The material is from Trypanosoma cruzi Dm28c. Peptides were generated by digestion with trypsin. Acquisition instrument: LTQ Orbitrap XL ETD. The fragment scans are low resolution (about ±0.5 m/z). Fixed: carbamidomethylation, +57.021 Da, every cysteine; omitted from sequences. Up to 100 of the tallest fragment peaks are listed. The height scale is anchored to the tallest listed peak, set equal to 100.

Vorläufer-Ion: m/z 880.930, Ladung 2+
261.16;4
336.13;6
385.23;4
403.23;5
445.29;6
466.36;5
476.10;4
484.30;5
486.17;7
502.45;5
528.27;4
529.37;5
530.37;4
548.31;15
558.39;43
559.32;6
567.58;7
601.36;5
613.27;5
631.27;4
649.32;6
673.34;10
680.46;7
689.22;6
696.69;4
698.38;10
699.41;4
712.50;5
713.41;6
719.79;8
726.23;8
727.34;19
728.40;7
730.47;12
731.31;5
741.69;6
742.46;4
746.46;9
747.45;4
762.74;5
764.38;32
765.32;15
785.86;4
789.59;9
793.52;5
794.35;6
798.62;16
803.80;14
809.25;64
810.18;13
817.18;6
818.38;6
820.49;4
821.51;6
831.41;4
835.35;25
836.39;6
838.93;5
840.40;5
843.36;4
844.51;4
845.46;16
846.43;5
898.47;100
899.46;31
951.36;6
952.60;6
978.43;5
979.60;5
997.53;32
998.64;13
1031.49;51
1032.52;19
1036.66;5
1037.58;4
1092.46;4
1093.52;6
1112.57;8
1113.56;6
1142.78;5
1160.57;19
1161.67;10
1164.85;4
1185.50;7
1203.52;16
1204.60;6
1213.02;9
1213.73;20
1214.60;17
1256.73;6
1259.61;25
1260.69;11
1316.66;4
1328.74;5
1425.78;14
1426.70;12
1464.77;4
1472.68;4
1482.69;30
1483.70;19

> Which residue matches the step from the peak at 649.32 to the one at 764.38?
Here the gap is 115.06, a match for aspartate (D) with its residue mass of 115.03.

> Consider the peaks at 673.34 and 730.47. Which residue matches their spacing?
Between the peaks lies a gap of 57.13, matching glycine (G), for which the residue mass is 57.02.

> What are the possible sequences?
(+27.99)-HIGPDTDVPAGDIGVGGR - 0.85

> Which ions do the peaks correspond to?
445.29	y(5)+
558.39	y(6)+
673.34	y(7)+
730.47	y(8)+
898.47	y(10)+
997.53	y(11)+
1112.57	y(12)+
1213.73	y(13)+
1328.74	y(14)+
1425.78	y(15)+
1482.69	y(16)+
798.62	y(17)++
336.13	b(3)+
548.31	b(5)+
649.32	b(6)+
764.38	b(7)+
1031.49	b(10)+
1203.52	b(12)+
1316.66	b(13)+
1472.68	b(15)+
712.50	y(8)-H2O+
979.60	y(11)-H2O+
1464.77	y(16)-H2O+
789.59	y(17)-H2O++
261.16	b(2)-H2O+
631.27	b(6)-H2O+
746.46	b(7)-H2O+
845.46	b(8)-H2O+
1185.50	b(12)-H2O+
835.35	a(8)+
559.32	y(6)+ isotope
731.31	y(8)+ isotope
747.45	b(7)-H2O+ isotope
765.32	b(7)+ isotope
899.46	y(10)+ isotope
998.64	y(11)+ isotope
1032.52	b(10)+ isotope
1113.56	y(12)+ isotope
1204.60	b(12)+ isotope
1214.60	y(13)+ isotope
1426.70	y(15)+ isotope
1483.70	y(16)+ isotope